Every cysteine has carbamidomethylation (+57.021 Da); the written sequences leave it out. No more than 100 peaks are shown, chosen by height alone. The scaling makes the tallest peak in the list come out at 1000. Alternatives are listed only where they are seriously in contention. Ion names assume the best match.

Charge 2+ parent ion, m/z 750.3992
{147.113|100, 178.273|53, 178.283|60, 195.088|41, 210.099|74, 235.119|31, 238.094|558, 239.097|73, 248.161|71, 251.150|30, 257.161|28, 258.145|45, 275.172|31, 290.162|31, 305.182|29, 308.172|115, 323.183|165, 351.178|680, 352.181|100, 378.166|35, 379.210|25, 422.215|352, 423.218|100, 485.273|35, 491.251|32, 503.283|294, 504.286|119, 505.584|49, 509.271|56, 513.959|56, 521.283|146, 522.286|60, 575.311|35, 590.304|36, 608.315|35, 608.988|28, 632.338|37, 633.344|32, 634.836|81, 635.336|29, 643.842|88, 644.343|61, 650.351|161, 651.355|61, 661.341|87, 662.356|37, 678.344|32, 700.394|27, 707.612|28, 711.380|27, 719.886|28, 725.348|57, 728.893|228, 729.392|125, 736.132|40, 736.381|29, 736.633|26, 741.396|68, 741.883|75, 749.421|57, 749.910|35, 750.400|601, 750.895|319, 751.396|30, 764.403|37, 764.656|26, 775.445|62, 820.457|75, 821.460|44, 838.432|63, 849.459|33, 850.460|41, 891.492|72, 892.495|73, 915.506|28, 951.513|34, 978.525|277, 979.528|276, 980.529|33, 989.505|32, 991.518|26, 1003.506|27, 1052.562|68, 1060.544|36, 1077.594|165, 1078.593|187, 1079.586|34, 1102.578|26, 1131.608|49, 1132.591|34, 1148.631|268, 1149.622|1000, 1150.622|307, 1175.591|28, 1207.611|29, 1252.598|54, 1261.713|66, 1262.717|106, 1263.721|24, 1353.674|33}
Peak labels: y_10 (1149.622), b_3 (351.178), precursor(2+) (750.400), precursor(2+) M+1 (750.895), y_10 M+1 (1150.622), a_3 (323.183), b_3 M+1 (352.181), y_1 (147.113), y_11(2+) (643.842), y_11-18(2+) (634.836), precursor-17(2+) (741.883), y_9 (1052.562), precursor-18(2+) (741.396), y_7 (838.432), b_7 (775.445), y_11(2+) M+1 (644.343), y_6 (725.348), y_4 (509.271), y_10-18 (1131.608), y_2-17 (258.145), b_6 (662.356), b_10-18 (1060.544), y_10(2+) (575.311), y_10-17 (1132.591), y_8 (951.513), b_12 (1353.674), y_2 (275.172), precursor(2+) M+2 (751.396), y_11-18(2+) M+1 (635.336), b_11-18 (1207.611), y_2-18 (257.161), b_9 (991.518)
Call: (carb)-GIHPTIISESFQK
ID confidence: 80%
Neutral mass: 1498.784 Da

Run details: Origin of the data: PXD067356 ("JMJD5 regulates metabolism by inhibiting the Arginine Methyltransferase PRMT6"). Species in the dataset: Homo sapiens and Mus musculus. Recorded for this sample: genotype: JMJD5 wild type. For digestion, trypsin was used. Peptides were fragmented with HCD and the spectra were recorded on Orbitrap Fusion Lumos.